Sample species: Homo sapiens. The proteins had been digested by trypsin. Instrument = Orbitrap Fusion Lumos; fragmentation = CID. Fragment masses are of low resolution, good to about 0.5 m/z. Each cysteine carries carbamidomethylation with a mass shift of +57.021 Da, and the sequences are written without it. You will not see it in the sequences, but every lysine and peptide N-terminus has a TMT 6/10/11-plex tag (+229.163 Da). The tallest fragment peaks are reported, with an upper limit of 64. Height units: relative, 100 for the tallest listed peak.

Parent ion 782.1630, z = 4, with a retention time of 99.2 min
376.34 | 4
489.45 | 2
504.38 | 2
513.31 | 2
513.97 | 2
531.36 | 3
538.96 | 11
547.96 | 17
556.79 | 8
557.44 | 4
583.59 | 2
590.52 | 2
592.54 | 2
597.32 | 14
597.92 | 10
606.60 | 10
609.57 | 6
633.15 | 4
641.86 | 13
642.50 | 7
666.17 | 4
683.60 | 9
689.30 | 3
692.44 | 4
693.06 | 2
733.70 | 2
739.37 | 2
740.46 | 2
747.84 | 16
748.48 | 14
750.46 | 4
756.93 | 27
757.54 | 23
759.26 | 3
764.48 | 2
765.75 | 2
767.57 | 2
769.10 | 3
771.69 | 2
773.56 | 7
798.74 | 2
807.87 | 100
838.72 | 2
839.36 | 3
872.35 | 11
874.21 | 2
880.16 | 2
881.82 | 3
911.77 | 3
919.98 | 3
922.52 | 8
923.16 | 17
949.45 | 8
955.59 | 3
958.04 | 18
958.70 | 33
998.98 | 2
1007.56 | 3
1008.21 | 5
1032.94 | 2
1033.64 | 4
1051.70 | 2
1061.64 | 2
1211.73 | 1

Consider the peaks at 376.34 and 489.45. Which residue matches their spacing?
Between the peaks lies a gap of 113.11, matching leucine or isoleucine (L/I), for which the residue mass is 113.08.

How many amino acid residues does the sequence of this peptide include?
Length: 25 residues.

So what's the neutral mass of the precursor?
3124.623 Da, the result of (m/z minus 1.00728) times 4.

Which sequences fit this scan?
#1 HIGDDGSNSVATEPWLRPGTSETLK [0.99]

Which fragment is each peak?
376.34 y1, 489.45 y2, 513.31 b8^2, 531.36 y8^2, 538.96 y12^3, 556.79 b9^2, 606.60 b10^2, 641.86 b11^2, 692.44 b12^2, 747.84 b13-H2O^2, 756.93 b13^2, 767.57 b5, 807.87 y12^2, 872.35 y13^2, 922.52 y14^2, 958.04 y15^2, 1032.94 b17^2

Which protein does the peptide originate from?
Centrosome and spindle pole-associated protein 1 (CSPP1, Q1MSJ5), residues 1201 to 1225.